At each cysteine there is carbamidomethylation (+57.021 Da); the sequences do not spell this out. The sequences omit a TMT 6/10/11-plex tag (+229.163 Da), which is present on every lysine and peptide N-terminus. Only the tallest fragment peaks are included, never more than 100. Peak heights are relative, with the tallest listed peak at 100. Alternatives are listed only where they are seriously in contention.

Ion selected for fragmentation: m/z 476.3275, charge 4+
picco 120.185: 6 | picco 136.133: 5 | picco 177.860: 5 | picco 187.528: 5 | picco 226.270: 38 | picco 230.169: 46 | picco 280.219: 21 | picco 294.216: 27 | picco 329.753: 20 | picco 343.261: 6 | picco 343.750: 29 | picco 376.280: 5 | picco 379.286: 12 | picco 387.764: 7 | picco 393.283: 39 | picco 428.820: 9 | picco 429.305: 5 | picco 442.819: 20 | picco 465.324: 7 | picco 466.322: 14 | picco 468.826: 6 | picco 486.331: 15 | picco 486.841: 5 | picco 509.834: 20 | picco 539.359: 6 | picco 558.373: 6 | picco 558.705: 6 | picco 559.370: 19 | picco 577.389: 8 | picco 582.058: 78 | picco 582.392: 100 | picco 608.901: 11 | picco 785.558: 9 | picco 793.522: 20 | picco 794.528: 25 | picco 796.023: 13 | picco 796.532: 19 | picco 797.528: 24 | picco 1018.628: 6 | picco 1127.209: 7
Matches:
  KVVVSPTKK | firm, 99%
Formula: C77[13C]16H164N16[15N]4O20
Mass error: -2.1 ppm
Intensity explained: 35%
Source protein: Nucleolin (NCL, P19338)
Protein positions: 63-71
Protein's organism: Homo sapiens
Order not shown by the fragments: P6-K8
Peak identities:
376.280 → y1+
466.322 → y4++
509.834 → y5++
559.370 → y6++
608.901 → y7++
294.216 → b1++
343.750 → b2++
785.558 → b3+
393.283 → b3++
442.819 → b4++
486.331 → b5++
230.169 → whole tag

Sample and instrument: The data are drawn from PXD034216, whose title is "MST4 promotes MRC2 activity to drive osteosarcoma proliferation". The sample was sourced from Homo sapiens. Sample details: strain: SaOS-2; material: osteosarcoma cells; tmt mix: MST4 overexpression and empty vector control, three replicates each. Protein digestion was performed with trypsin. Spectra were recorded on Orbitrap Fusion using HCD fragmentation.